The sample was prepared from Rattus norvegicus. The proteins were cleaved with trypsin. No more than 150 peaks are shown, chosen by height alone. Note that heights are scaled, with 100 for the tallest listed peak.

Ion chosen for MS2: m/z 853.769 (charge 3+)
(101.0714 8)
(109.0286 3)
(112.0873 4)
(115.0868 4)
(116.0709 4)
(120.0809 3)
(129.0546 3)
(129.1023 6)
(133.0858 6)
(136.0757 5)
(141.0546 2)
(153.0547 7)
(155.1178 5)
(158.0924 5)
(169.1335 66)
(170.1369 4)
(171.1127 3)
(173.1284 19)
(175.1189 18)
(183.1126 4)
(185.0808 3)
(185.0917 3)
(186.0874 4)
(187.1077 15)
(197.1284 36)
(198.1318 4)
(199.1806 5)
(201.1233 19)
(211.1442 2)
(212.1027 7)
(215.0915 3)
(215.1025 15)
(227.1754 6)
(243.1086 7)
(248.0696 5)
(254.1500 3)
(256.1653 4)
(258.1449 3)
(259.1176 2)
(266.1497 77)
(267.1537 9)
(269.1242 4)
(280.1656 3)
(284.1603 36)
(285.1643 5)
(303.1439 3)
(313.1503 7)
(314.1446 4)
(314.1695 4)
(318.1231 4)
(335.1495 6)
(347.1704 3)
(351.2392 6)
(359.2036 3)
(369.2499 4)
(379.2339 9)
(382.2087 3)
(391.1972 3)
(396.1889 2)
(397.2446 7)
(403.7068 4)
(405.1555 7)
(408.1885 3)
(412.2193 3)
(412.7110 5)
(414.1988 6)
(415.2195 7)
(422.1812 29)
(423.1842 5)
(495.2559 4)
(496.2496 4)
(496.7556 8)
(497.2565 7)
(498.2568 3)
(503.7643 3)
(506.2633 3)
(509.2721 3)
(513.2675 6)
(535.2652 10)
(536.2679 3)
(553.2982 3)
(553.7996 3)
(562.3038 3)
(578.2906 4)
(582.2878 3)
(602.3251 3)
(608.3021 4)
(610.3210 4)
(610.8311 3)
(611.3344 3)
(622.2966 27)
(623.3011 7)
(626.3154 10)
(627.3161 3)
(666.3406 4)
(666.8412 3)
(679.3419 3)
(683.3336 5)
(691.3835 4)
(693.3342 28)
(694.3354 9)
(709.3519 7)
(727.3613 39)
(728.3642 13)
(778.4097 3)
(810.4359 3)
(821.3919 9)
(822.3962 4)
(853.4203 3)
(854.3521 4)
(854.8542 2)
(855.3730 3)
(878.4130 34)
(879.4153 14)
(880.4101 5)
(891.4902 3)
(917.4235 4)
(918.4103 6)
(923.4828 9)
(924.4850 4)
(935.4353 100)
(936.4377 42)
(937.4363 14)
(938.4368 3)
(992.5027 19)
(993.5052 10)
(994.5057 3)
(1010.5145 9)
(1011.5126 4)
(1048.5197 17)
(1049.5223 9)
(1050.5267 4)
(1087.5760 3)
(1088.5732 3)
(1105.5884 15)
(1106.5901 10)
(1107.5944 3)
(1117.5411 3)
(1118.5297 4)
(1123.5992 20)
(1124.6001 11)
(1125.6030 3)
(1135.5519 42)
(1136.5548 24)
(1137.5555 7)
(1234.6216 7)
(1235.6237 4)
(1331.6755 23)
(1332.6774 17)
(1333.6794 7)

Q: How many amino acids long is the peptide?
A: The peptide has 25 residues.

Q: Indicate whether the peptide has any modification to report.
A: Yes. Modification(s): carbamidomethylation on C24.

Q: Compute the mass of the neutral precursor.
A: Result 2558.285 Da; calc: (m/z − 1.00728) × 3.

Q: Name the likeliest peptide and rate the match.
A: GDVVMTQTPVSLPVSLGGQASISC(+57.02)R (prob. 99%)

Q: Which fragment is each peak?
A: 935.4353 y9, 266.1497 PVS-H2O internal, 1135.5519 y11, 936.4377 y9 iso1, 284.1603 PVS internal, 878.4130 y8, 422.1812 y3, 693.3342 y6, 622.2966 y5, 1136.5548 y11 iso1, 1331.6755 y13, 175.1189 y1, 1048.5197 y10, 1332.6774 y13 iso1, 937.4363 y9 iso2, 879.4153 y8 iso1, 535.2652 y4, 694.3354 y6 iso1, 821.3919 y7, 267.1537 PVS-H2O internal iso1, 1049.5223 y10 iso1, 101.0714 Imm-Q, 397.2446 PVSL internal, 623.3011 y5 iso1, 1234.6216 y12, 243.1086 GGQ internal, 1333.6794 y13 iso2, 1137.5555 y11 iso2, 405.1555 y3-NH3, 918.4103 y9-NH3, 335.1495 y2, 158.0924 y1-NH3, 285.1643 PVS internal iso1, 423.1842 y3 iso1, 1235.6237 y12 iso1, 318.1231 y2-NH3, 1050.5267 y10 iso2, 112.0873 Imm-R-NH3, 822.3962 y7 iso1, 1118.5297 y11-NH3, 314.1695 DVV internal, 666.3406 y13²⁺, 917.4235 y9-H2O, 314.1446 GGQA internal, 258.1449 SLG internal, 347.1704 y6²⁺, 938.4368 y9 iso3, 536.2679 y4 iso1, 1117.5411 y11-H2O, 666.8412 y13²⁺ iso1

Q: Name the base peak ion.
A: You are looking at y9 at m/z 935.4353, which corresponds to the last 9 residues (GGQASISCR), charge 1+.

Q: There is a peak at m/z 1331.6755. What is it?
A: The identity of the m/z 1331.6755 peak is y13: the last 13 residues (PVSLGGQASISCR), charge 1+.

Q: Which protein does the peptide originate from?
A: Ig-like domain-containing protein (ENSRNOG00000064061, A0A8I6ABH0), residues 19 to 43; number of other genes with the same peptide: 2.

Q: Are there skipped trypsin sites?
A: The peptide contains none.